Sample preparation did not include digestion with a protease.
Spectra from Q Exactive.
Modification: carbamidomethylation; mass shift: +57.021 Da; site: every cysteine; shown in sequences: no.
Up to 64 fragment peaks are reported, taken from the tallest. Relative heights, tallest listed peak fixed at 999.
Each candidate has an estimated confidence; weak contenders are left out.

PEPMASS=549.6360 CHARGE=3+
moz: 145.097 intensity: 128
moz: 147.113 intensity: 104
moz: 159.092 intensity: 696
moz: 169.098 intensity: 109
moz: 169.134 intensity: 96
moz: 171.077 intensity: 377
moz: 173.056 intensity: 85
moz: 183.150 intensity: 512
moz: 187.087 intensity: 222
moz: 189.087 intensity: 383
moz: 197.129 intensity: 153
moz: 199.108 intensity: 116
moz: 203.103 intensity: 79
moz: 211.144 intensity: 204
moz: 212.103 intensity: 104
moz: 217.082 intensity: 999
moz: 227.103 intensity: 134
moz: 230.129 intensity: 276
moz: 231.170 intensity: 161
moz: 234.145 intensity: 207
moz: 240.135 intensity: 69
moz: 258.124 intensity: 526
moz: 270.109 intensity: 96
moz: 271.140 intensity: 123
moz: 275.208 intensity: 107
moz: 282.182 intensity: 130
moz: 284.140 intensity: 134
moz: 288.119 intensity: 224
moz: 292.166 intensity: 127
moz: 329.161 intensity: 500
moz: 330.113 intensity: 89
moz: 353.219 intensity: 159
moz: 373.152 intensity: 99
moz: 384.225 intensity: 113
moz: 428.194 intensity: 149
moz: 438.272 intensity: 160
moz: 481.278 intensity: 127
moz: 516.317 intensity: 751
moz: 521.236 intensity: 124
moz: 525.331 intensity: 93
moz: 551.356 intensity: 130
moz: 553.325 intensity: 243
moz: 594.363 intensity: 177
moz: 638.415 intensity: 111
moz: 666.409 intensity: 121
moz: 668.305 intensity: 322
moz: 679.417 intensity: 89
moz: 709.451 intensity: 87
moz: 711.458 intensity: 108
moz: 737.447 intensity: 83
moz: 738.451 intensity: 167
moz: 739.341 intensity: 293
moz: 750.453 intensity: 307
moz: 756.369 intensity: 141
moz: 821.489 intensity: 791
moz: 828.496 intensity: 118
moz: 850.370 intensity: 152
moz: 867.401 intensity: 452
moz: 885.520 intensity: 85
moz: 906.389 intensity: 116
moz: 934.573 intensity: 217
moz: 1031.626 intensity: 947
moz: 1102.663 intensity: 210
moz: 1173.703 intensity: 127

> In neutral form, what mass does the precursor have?
1645.886 Da, calculated as (m/z − 1.00728) × 3.

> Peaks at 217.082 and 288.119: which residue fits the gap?
The two peaks differ by 71.037; this matches alanine (A), residue mass 71.037.

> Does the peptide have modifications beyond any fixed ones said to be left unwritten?
The answer is no.

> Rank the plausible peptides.
1) TDAWAAPIAAQIYKK, 99%

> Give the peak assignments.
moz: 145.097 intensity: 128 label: unknown
moz: 147.113 intensity: 104 label: y1
moz: 159.092 intensity: 696 label: imm(W)
moz: 169.098 intensity: 109 label: int AP
moz: 169.134 intensity: 96 label: unknown
moz: 171.077 intensity: 377 label: unknown
moz: 173.056 intensity: 85 label: unknown
moz: 183.150 intensity: 512 label: int PI-CO
moz: 187.087 intensity: 222 label: unknown
moz: 189.087 intensity: 383 label: a2
moz: 197.129 intensity: 153 label: unknown
moz: 199.108 intensity: 116 label: unknown
moz: 203.103 intensity: 79 label: unknown
moz: 211.144 intensity: 204 label: int PI
moz: 212.103 intensity: 104 label: unknown
moz: 217.082 intensity: 999 label: b2
moz: 227.103 intensity: 134 label: unknown
moz: 230.129 intensity: 276 label: int AW-CO
moz: 231.170 intensity: 161 label: unknown
moz: 234.145 intensity: 207 label: unknown
moz: 240.135 intensity: 69 label: int AAP
moz: 258.124 intensity: 526 label: int AW
moz: 270.109 intensity: 96 label: b3-H2O
moz: 271.140 intensity: 123 label: int AAQ
moz: 275.208 intensity: 107 label: y2
moz: 282.182 intensity: 130 label: int API
moz: 284.140 intensity: 134 label: unknown
moz: 288.119 intensity: 224 label: b3
moz: 292.166 intensity: 127 label: int YK
moz: 329.161 intensity: 500 label: int AWA
moz: 330.113 intensity: 89 label: unknown
moz: 353.219 intensity: 159 label: int AAPI
moz: 373.152 intensity: 99 label: int DAW
moz: 384.225 intensity: 113 label: int IAAQ
moz: 428.194 intensity: 149 label: unknown
moz: 438.272 intensity: 160 label: y3
moz: 481.278 intensity: 127 label: int PIAAQ
moz: 516.317 intensity: 751 label: y9++
moz: 521.236 intensity: 124 label: unknown
moz: 525.331 intensity: 93 label: unknown
moz: 551.356 intensity: 130 label: y4
moz: 553.325 intensity: 243 label: unknown
moz: 594.363 intensity: 177 label: int PIAAQI
moz: 638.415 intensity: 111 label: unknown
moz: 666.409 intensity: 121 label: unknown
moz: 668.305 intensity: 322 label: unknown
moz: 679.417 intensity: 89 label: y5
moz: 709.451 intensity: 87 label: unknown
moz: 711.458 intensity: 108 label: unknown
moz: 737.447 intensity: 83 label: unknown
moz: 738.451 intensity: 167 label: unknown
moz: 739.341 intensity: 293 label: unknown
moz: 750.453 intensity: 307 label: y6
moz: 756.369 intensity: 141 label: unknown
moz: 821.489 intensity: 791 label: y7
moz: 828.496 intensity: 118 label: unknown
moz: 850.370 intensity: 152 label: unknown
moz: 867.401 intensity: 452 label: unknown
moz: 885.520 intensity: 85 label: unknown
moz: 906.389 intensity: 116 label: unknown
moz: 934.573 intensity: 217 label: y8
moz: 1031.626 intensity: 947 label: y9
moz: 1102.663 intensity: 210 label: y10
moz: 1173.703 intensity: 127 label: y11